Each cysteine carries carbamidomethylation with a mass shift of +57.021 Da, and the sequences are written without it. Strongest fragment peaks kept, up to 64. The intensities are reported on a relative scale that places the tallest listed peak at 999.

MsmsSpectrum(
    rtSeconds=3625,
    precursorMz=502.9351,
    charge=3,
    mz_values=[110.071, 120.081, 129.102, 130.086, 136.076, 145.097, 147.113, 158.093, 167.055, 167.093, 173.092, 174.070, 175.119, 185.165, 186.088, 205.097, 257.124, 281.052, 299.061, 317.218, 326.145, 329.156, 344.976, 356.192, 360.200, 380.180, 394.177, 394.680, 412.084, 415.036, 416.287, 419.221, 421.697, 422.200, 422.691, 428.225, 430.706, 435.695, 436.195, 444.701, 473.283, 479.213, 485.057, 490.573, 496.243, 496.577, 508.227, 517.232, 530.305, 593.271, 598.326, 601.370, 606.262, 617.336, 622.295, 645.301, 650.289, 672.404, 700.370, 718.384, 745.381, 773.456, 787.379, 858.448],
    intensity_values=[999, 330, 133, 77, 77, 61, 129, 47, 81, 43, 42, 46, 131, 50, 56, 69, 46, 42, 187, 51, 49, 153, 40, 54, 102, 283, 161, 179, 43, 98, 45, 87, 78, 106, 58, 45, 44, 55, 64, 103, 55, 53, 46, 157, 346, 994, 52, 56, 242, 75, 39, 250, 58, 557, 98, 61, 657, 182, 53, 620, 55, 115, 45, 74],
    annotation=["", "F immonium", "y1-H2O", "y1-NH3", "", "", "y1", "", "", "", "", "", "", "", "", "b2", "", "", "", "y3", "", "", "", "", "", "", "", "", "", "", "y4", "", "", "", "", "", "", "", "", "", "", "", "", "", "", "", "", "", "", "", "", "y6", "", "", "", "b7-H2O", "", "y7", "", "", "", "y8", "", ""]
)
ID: FGAQTGTATAGQVAVK (0.90)
Monoisotopic mass: 1505.7838 Da | Precursor neutral mass: 1505.783 Da | Order not shown by the fragments: F1-G2, A3-A8, G11-Q12, A14-V15
Likely also present: RGDYTGHTSGLGQR (3+, m/z 502.25): y1 175.119, b3 329.156, y3 360.200, y4 473.283, y5 530.305, b5 593.271, y6 617.336, b6 650.289, y7 718.384

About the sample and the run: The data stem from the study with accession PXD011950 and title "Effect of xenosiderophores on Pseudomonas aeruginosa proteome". The specimen is from Pseudomonas aeruginosa PAO1. Experimental condition: strain: PAO1; material: cell lysate; medium: iron-starvation medium. Protease: trypsin. For these measurements the instrument was Q Exactive.